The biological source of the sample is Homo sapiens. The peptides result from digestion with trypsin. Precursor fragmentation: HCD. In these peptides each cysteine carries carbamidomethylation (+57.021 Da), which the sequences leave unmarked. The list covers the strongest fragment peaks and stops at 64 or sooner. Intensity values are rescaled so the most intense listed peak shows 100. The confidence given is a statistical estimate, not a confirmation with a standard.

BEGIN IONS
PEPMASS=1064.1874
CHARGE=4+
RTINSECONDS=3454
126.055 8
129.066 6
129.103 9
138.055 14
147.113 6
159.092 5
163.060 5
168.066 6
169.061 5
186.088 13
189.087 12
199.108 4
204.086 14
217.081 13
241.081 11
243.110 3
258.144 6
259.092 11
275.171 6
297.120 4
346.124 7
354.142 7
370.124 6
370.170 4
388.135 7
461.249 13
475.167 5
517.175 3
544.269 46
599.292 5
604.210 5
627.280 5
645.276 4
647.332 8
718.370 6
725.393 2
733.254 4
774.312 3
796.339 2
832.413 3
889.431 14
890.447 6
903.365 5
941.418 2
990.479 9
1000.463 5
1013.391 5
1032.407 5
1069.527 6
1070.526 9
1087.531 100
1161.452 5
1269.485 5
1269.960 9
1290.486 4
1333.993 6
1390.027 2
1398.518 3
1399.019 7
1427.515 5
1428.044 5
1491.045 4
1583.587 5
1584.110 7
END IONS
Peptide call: SEEEEEEEEKEEEEEEEKEEEEGQGQPTGNAWWQK picked at isotope +1
Certainty: good, 85%
PTMs: none
Source protein: Protein ATP1B4 (ATP1B4, Q9UN42)
Observed mass: 4252.720 Da (M+1 peak)
Order not shown by the fragments: S1-E2, E7-E20, G23-Q24
Ion assignments:
- 147.113: y1
- 275.171: y2
- 461.249: y3
- 647.332: y4
- 718.370: y5
- 832.413: y6
- 889.431: y7
- 990.479: y8
- 1087.531: y9
- 544.269: y9^2
- 217.081: b2
- 346.124: b3
- 475.167: b4
- 604.210: b5
- 733.254: b6
- 1269.485: b20^2
- 1333.993: b21^2
- 1398.518: b22^2
- 1491.045: b24^2
- 1013.391: b25^3
- 1583.587: b26^2
- 129.103: y1-H2O
- 258.144: y2-NH3
- 1069.527: y9-H2O
- 599.292: y10-H2O^2
- 1390.027: b22-NH3^2
- 189.087: a2
- 186.088: GQ internal
- 199.108: PT internal
- 241.081: EE-H2O internal
- 243.110: GQG internal
- 259.092: EE internal
- 370.124: EEE-H2O internal
- 370.170: PTGN internal
- 388.135: EEE internal
- 517.175: EEEE internal
- 159.092: W immonium
- 1070.526: y9-H2O isotope
- 1399.019: b22^2 isotope